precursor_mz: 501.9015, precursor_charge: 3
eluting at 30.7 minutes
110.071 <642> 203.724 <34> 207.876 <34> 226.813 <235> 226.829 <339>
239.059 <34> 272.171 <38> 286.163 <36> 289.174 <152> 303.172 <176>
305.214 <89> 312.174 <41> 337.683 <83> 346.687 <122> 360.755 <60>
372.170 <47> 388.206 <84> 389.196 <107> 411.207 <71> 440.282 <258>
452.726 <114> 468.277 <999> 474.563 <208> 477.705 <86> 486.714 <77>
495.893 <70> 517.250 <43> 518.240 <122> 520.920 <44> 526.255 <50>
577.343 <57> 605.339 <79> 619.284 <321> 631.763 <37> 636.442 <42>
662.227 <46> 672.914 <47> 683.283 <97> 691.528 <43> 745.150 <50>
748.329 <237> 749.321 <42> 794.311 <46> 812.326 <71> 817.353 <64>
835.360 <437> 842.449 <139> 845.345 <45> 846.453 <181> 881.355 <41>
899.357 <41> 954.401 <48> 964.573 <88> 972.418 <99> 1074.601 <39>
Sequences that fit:
  [TMTpro]-YHSETEM[Oxidation]MR (55%)
  [TMTpro]-YHSETEMM[Oxidation]R (40%)
Observed mass: 1502.683 Da
Annotated peaks for the leading candidate:
- immonium H, 110.071
- b2^2, 303.172
- intact tag, 305.214
- b3-H2O^2, 337.683
- b3^2, 346.687
- y3-CH4SO, 389.196
- b4^2, 411.207
- a1, 440.282
- b5-H2O^2, 452.726
- b1, 468.277
- prec-H2O^3, 495.893
- b6-H2O^2, 517.250
- y4-CH4SO, 518.240
- b6^2, 526.255
- a2, 577.343
- b2, 605.339
- y5-CH4SO, 619.284
- y5, 683.283
- y6-CH4SO, 748.329
- y6-H2O, 794.311
- y6, 812.326
- y7-CH4SO, 835.360
- y7-H2O, 881.355
- y7, 899.357
- y8-CH4SO, 972.418

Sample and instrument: The proteins were cleaved with trypsin. Source instrument: Orbitrap Fusion Lumos.